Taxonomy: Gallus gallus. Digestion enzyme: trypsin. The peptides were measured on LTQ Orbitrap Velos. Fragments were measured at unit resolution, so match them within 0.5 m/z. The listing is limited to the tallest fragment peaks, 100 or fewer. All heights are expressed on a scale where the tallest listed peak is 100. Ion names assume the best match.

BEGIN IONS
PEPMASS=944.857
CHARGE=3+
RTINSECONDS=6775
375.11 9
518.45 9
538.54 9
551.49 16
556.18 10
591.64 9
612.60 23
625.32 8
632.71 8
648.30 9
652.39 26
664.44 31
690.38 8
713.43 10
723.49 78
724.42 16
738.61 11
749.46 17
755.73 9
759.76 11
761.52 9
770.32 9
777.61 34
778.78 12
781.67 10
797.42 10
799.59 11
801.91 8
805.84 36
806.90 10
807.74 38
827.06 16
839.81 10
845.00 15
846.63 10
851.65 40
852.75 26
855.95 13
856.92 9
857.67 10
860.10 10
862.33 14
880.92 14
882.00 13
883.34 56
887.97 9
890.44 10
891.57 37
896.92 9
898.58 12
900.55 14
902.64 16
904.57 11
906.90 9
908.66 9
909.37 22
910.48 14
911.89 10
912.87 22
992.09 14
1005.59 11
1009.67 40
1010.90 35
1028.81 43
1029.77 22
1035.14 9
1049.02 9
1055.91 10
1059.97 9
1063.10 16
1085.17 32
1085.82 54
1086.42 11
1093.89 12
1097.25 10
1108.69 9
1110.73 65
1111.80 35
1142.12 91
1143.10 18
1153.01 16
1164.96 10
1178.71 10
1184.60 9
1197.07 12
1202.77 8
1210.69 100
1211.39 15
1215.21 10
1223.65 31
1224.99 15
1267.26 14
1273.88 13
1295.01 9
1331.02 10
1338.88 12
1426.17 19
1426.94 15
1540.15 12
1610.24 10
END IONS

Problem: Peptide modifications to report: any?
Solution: Negative.

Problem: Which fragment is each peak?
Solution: 538.54: y4, 652.39: y5 +N, 723.49: y6 +A, 851.65: y7 +K, 1009.67: y9 +AS, 1110.73: y10 +T, 1223.65: y11 +I, 612.60: y11++, 1338.88: y12 +D, 713.43: y13++ +S, 770.32: y14++ +L, 1028.81: y18++, 1085.17: y19++ +L, 1142.12: y20++ +L, 551.49: b5, 664.44: b6 +L, 777.61: b7 +L, 591.64: b10++ +FKE, 1295.01: b11 +L, 805.84: b14++ +LSD, 862.33: b15++ +I, 912.87: b16++ +T, 1055.91: b19++ +ASK, 724.42: y6 M+1, 778.78: b7 M+1, 852.75: y7 M+1, 1111.80: y10 M+1

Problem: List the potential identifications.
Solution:
  SVNIHLLFKELLSDITASKANYSLR 99%